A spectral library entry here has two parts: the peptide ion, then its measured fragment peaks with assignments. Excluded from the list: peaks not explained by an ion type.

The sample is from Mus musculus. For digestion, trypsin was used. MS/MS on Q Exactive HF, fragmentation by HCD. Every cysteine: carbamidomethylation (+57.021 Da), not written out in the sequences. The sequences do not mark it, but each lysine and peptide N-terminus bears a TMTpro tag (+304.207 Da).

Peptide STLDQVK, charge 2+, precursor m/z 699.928
mz 305.215 abund 372 = whole tag
mz 364.252 abund 89 = a(1)
mz 392.247 abund 335 = b(1)
mz 451.320 abund 869 = y(1)
mz 475.284 abund 99 = b(2)-H2O
mz 493.295 abund 281 = b(2)
mz 550.389 abund 290 = y(2)
mz 578.384 abund 101 = a(3)
mz 588.368 abund 64 = b(3)-H2O
mz 606.379 abund 166 = b(3)
mz 660.439 abund 84 = y(3)-H2O
mz 661.421 abund 206 = y(3)-NH3
mz 678.448 abund 338 = y(3)
mz 721.406 abund 999 = b(4)
mz 793.476 abund 157 = y(4)
mz 821.470 abund 67 = a(5)
mz 849.465 abund 525 = b(5)
mz 906.560 abund 67 = y(5)
mz 920.540 abund 73 = a(6)
mz 948.533 abund 259 = b(6)
mz 1007.607 abund 74 = y(6)
Est. probability: 99%

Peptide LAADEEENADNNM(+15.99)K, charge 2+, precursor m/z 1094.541
mz 305.215 abund 694 = whole tag
mz 390.304 abund 539 = a(1)
mz 418.299 abund 999 = b(1)
mz 451.321 abund 531 = y(1)
mz 489.336 abund 569 = b(2)
mz 534.358 abund 297 = y(2)-CH4SO
mz 560.374 abund 226 = b(3)
mz 648.401 abund 202 = y(3)-CH4SO
mz 675.401 abund 629 = b(4)
mz 762.444 abund 340 = y(4)-CH4SO
mz 804.444 abund 219 = b(5)
mz 826.444 abund 85 = y(4)
mz 877.472 abund 149 = y(5)-CH4SO
mz 933.487 abund 185 = b(6)
mz 948.508 abund 75 = y(6)-CH4SO
mz 1062.534 abund 223 = b(7)
mz 1176.572 abund 146 = b(8)
mz 1247.608 abund 102 = b(9)
mz 1362.634 abund 123 = b(10)
Est. probability: 99%

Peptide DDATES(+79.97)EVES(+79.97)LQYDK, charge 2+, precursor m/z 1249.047
mz 305.215 abund 482 = whole tag
mz 420.242 abund 294 = b(1)
mz 451.320 abund 999 = y(1)
mz 535.269 abund 668 = b(2)
mz 566.347 abund 240 = y(2)
mz 606.306 abund 134 = b(3)
mz 689.343 abund 68 = b(4)-H2O
mz 707.352 abund 87 = b(4)
mz 729.412 abund 270 = y(3)
mz 818.384 abund 70 = b(5)-H2O
mz 836.394 abund 139 = b(5)
mz 840.443 abund 56 = y(4)-NH3
mz 857.469 abund 74 = y(4)
mz 905.417 abund 113 = b(6)-H3PO4
mz 1034.459 abund 147 = b(7)-H3PO4
mz 1039.573 abund 62 = y(6)-H3PO4
mz 1133.527 abund 87 = b(8)-H3PO4
mz 1168.616 abund 70 = y(7)-H3PO4
mz 1262.570 abund 66 = b(9)-H3PO4
Est. probability: 99%

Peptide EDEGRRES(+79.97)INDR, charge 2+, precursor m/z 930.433
mz 158.093 abund 96 = y(1)-NH3
mz 175.119 abund 999 = y(1)
mz 434.258 abund 214 = b(1)
mz 549.285 abund 815 = b(2)
mz 586.295 abund 421 = y(5)-H3PO4
mz 678.327 abund 197 = b(3)
mz 715.338 abund 235 = y(6)-H3PO4
mz 736.875 abund 88 = b(10)-H3PO4++
mz 794.389 abund 415 = b(11)-H3PO4++
mz 881.445 abund 187 = precursor-H3PO4++
mz 1047.552 abund 106 = b(6)
Est. probability: 99%